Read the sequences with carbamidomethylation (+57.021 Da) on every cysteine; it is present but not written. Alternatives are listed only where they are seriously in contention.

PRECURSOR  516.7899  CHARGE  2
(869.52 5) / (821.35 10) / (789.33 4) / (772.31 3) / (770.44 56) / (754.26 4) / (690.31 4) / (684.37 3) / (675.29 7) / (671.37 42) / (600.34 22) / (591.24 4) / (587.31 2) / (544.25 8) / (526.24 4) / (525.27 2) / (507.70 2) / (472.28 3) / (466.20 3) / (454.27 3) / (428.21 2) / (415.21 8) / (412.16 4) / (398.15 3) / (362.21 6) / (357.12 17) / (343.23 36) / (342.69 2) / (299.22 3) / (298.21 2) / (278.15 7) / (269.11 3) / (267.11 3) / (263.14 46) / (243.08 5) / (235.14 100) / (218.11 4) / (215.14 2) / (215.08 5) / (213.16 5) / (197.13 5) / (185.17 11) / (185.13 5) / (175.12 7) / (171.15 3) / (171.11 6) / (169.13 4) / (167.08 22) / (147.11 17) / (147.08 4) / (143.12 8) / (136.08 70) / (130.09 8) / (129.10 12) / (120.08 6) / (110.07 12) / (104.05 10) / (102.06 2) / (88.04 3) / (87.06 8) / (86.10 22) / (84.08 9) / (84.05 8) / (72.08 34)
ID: YVVAGAEPVK
Chance of being right: 0.99
Modifications: none
Calculated monoisotopic mass: 1031.5651 Da
Intensity explained: 67%
Cleavages seen: 7 of 9
Neutral mass: 1031.565 Da
Fragment ions:
235.14 a2
136.08 imm Y
770.44 y8
263.14 b2
671.37 y7
343.23 y3
72.08 imm V
600.34 y6
147.11 y1
129.10 y1-H2O
84.08 imm K-NH3
143.12 int(VA-CO)
130.09 y1-NH3
84.05 imm E-H2O
171.11 int(VA)
362.21 b3
869.52 y9
197.13 int(PV)
169.13 int(PV-CO)
454.27 y4-H2O
472.28 y4
102.06 imm E

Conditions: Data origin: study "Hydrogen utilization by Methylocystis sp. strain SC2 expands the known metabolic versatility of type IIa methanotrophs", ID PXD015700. Species sampled: Methylocystis hydrogenophila. Conditions of this sample: strain: SC2; material: cells. The protease here was trypsin. Recorded on Q Exactive.